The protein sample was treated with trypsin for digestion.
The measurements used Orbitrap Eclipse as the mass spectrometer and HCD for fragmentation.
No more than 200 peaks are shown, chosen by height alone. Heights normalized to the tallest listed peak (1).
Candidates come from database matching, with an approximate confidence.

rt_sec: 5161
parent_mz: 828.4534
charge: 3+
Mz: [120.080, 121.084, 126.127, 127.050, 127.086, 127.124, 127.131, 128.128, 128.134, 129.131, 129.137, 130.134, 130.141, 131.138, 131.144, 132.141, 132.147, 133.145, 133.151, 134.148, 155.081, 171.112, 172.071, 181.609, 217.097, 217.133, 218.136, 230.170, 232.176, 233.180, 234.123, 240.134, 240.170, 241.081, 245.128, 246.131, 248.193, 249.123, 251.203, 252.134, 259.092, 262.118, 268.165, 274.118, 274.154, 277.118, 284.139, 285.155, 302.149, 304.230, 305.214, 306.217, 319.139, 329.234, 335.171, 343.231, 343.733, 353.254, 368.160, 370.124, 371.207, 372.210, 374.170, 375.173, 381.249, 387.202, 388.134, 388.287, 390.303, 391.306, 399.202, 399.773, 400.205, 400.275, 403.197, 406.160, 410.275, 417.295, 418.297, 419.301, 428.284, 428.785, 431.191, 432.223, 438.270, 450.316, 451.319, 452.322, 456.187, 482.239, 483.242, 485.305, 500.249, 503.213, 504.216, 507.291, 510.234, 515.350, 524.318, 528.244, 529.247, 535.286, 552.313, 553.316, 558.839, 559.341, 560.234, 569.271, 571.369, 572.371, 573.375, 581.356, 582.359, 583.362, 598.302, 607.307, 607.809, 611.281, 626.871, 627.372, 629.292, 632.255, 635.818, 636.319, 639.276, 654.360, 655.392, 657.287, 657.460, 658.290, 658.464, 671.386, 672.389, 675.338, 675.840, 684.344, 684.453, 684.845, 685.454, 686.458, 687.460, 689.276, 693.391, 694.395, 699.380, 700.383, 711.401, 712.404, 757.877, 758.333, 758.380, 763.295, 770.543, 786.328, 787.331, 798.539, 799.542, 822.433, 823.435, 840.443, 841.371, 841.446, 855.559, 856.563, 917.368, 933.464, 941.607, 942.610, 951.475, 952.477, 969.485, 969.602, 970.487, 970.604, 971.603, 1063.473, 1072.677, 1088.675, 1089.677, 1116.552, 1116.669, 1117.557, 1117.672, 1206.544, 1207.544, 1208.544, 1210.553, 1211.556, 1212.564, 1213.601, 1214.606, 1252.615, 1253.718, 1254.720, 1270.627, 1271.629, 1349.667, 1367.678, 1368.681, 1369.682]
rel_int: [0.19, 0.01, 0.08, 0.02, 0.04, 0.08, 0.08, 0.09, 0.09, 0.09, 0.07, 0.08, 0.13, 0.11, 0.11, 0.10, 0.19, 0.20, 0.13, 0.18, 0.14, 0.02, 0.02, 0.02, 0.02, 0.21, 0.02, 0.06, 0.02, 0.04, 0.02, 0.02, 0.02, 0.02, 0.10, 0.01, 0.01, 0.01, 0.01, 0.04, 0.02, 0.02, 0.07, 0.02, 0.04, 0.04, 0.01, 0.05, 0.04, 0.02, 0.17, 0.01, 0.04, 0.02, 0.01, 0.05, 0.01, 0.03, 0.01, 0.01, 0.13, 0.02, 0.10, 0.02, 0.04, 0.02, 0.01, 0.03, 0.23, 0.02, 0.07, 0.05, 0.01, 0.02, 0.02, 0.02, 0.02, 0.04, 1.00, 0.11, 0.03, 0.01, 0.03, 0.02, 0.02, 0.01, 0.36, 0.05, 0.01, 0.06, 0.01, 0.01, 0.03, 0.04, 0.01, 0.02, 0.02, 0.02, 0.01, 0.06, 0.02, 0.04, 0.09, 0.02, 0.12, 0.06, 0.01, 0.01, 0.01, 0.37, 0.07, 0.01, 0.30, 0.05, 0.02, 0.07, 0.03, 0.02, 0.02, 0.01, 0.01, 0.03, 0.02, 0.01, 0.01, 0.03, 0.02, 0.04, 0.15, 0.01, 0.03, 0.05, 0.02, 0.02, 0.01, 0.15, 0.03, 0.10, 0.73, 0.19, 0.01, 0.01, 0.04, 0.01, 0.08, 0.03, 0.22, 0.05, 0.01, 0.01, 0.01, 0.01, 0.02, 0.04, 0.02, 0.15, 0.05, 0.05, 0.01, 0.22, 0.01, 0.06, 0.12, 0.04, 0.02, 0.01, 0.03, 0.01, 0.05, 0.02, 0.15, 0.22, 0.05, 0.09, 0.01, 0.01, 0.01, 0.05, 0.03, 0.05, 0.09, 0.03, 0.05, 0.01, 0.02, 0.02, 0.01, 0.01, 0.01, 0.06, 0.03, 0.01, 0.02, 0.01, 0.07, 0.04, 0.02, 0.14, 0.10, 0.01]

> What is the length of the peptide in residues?
Its length is 17 residues.

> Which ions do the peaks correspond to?
y1 +K[TMTpro] = 451.32, y2 +M = 582.36, y3 +E = 711.40, y4 +E = 840.44, y5 +E = 969.49, y6 +F = 1116.55, y7 +P = 1213.60, y7++ = 607.31, y8 +G = 1270.63, y8++ = 635.82, y9 +P = 1367.68, y9++ = 684.34, y10++ +F = 757.88, b1 +[TMTpro]-L = 418.30, b2 +P = 515.35, b3 +G = 572.37, b4 +L = 685.45, b5 +L = 798.54, b6 +G = 855.56, b7 +N = 969.60, b8 +F = 1116.67, y3-H2O = 693.39, y4-H2O = 822.43, y5-H2O = 951.48, y7-H2O++ = 598.30, y8-H2O = 1252.62, y9-H2O = 1349.67, y9-H2O++ = 675.34, b10-NH3 = 1253.72, a1 = 390.30, a4 = 657.46, a5 = 770.54, a7 = 941.61, a8 = 1088.68, int. PG-CO = 127.09, int. PG = 155.08, int. GL = 171.11, int. GN = 172.07, int. FP-CO = 217.13, int. NF-CO = 234.12, int. EE-H2O = 241.08, int. FP = 245.13, int. FE-CO = 249.12, int. PGP = 252.13, int. EE = 259.09, int. NF = 262.12, int. PGL = 268.17, int. FE = 277.12, int. LGN = 285.16, int. FPG = 302.15, int. GNF = 319.14, int. EEE-H2O = 370.12, int. PFE = 374.17, int. PGLL = 381.25, int. EEE = 388.13, int. FPGP = 399.20, int. FEE = 406.16, int. GPFE = 431.19, int. LGNF = 432.22, int. PGLLG = 438.27, int. PFEE = 503.21, int. PGPFE = 528.24, int. PGLLGN = 552.31, int. PFEEE = 632.26, int. PGPFEE = 657.29, int. PFEEEM = 763.30, F immonium = 120.08, intact tag = 305.21, reporter = 126.13, reporter = 127.12, reporter = 127.13, reporter = 128.13, reporter = 128.13, reporter = 129.13, reporter = 129.14, reporter = 130.13, reporter = 130.14, reporter = 131.14, reporter = 131.14, reporter = 132.14, reporter = 132.15, reporter = 133.15, reporter = 133.15, reporter = 134.15, F immonium M+1 = 121.08, int. FP-CO M+1 = 218.14, int. FP M+1 = 246.13, intact tag M+1 = 306.22, int. PFE M+1 = 375.17, a1 M+1 = 391.31, int. FPGP M+1 = 400.21, b1 M+1 = 419.30, y1 M+1 = 452.32, int. PFEE M+1 = 504.22, int. PGPFE M+1 = 529.25, int. PGLLGN M+1 = 553.32, b3 M+1 = 573.38, y2 M+1 = 583.36, y7++ M+1 = 607.81, y8++ M+1 = 636.32, int. PGPFEE M+1 = 658.29, a4 M+1 = 658.46, y9-H2O++ M+1 = 675.84, y9++ M+1 = 684.85, b4 M+1 = 686.46, b4 M+2 = 687.46, y3-H2O M+1 = 694.40, y3 M+1 = 712.40, y10++ M+1 = 758.38, b5 M+1 = 799.54, y4-H2O M+1 = 823.44, y4 M+1 = 841.45, b6 M+1 = 856.56, a7 M+1 = 942.61, y5-H2O M+1 = 952.48, y5 M+1 = 970.49, b7 M+1 = 970.60, b7 M+2 = 971.60, a8 M+1 = 1089.68, y6 M+1 = 1117.56, b8 M+1 = 1117.67, y7 M+1 = 1214.61, b10-NH3 M+1 = 1254.72, y8 M+1 = 1271.63, y9 M+1 = 1368.68, y9 M+2 = 1369.68

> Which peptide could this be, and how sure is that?
1) [TMTpro]-LPGLLGNFPGPFEEEMK[TMTpro] 99%